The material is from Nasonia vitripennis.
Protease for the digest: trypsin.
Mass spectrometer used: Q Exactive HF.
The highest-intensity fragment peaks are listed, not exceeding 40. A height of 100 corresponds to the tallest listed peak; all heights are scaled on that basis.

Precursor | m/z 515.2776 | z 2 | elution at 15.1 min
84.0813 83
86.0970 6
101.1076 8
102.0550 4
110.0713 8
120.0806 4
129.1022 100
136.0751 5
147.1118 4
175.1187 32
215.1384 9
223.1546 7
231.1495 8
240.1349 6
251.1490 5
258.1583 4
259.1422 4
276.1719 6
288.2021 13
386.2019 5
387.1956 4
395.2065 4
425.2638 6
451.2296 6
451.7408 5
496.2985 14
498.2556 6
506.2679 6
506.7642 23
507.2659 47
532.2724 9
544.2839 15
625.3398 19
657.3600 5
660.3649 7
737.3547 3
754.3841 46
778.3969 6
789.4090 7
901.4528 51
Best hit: KFEEAHIR
Probability: 0.99
Modifications: none
Molecular formula: C46H72N14O13
Precursor error: +0.3 ppm
Matched intensity: 59%
Backbone bonds with an ion: 7 of 7
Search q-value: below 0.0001
Measured neutral mass: 1028.541 Da
Residues the ladder does not order: none
Peak labels: y1+ 175.12, y2+ 288.20, y3+ 425.26, y4+ 496.30, y5+ 625.34, y6+ 754.38, y7+ 901.45, y7++ 451.23, b2+ 276.17, y6-NH3+ 737.35, b2-H2O+ 258.16, b2-NH3+ 259.14, a1+ 101.11, precursor-H2O++ 506.27, precursor-NH3++ 506.76, HI-CO internal 223.15, HI internal 251.15, immonium K-NH3 84.08, immonium L/I 86.10, immonium E 102.06, immonium H 110.07, immonium F 120.08